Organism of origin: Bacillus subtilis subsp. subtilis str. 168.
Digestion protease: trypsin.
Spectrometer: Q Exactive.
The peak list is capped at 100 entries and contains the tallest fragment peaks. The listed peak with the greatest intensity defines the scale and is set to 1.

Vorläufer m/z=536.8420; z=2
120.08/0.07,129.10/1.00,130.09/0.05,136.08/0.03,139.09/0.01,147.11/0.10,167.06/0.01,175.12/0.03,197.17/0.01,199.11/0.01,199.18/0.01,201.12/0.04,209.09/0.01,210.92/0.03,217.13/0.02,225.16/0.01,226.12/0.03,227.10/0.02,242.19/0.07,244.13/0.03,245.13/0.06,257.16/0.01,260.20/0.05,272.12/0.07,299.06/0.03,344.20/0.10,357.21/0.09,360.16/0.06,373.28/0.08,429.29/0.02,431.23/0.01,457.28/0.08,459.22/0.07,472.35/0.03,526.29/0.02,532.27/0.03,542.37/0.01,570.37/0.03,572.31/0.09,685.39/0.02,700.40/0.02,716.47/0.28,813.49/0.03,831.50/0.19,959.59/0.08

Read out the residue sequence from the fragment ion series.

Precursor at m/z 536.8420 and 2+, hence neutral mass 1071.669 Da.

With water plus a proton (19.018) as the starting point, the y ladder from the C-terminus reads:
y1 147.11: +128.09 = K
y2 260.20: +113.09 = L/I
y3 373.28: +113.08 = L/I
y4 472.35: +99.07 = V
y6 716.47: +244.12 = tentatively F + P, or L/I + M, order unknown
y7 831.50: +115.03 = D
y8 959.59: +128.09 = K
Step from the final y ion to the whole peptide (MH+): 113.09 = L/I

b ions: N-terminus first, starting mass one proton (1.007):
b2 242.19: +241.18 = tentatively K + L/I, order unknown
b3 357.21: +115.02 = D
b 700.40: +343.19 = an open gap
b 813.49: +113.09 = L/I
(MH+ - H2O) less the final b ion: 241.18 = tentatively K + L/I, order unknown

Combined: LKD[244.12]VLLK. These steps give only the mass of each gap. I and L are not distinguished.

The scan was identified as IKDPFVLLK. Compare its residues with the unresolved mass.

244.12: PF, 244.121 by calculation
Peptide mass: 1071.669 Da (calculated).

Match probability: 99%
Fragment assignments: Imm-F = 120.08; y_1-H2O = 129.10; y_1-NH3 = 130.09; y_1 = 147.11; b_2-NH3 = 225.16; b_2 = 242.19; y_2 = 260.20; internal-PFV = 344.20; b_3 = 357.21; internal-DPF = 360.16; y_3 = 373.28; internal-PFVL = 457.28; internal-DPFV = 459.22; y_4 = 472.35; internal-PFVLL = 570.37; b_6 = 700.40; y_6 = 716.47; b_7 = 813.49; y_7 = 831.50; y_8 = 959.59